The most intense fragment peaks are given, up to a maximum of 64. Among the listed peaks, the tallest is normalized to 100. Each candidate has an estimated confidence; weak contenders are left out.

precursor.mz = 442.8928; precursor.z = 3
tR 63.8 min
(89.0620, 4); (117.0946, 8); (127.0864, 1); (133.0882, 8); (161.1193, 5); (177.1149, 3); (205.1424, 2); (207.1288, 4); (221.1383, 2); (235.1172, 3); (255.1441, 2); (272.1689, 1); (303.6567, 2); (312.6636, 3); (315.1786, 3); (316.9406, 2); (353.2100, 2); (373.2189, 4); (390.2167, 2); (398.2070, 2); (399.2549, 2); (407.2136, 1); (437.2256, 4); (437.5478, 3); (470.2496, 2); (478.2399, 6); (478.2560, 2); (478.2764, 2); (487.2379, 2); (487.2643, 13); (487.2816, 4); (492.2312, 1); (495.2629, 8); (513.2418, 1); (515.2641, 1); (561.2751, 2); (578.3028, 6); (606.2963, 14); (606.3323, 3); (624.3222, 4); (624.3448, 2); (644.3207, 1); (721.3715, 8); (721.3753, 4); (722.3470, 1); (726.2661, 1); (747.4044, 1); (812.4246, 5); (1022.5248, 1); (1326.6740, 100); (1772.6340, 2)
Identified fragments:
- y2, 272.1689
- y3, 373.2189
- y4, 487.2643
- y5, 624.3222
- y5++, 312.6636
- y6, 721.3753
- b2, 315.1786
- b3, 478.2399
- b4, 606.2963
- b4++, 303.6567
- y2-NH3, 255.1441
- a4, 578.3028
- parent-NH3+++, 437.2256
- parent, 1326.6740
Peptide candidates:
1. (cam)-RTYQPHNTPR, probability 65%
2. anything else, probability 35%
Observed mass: 1325.657 Da

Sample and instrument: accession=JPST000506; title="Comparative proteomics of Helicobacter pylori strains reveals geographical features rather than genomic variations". Recorded for this sample: organism: Helicobacter pylori. Proteolysis: trypsin.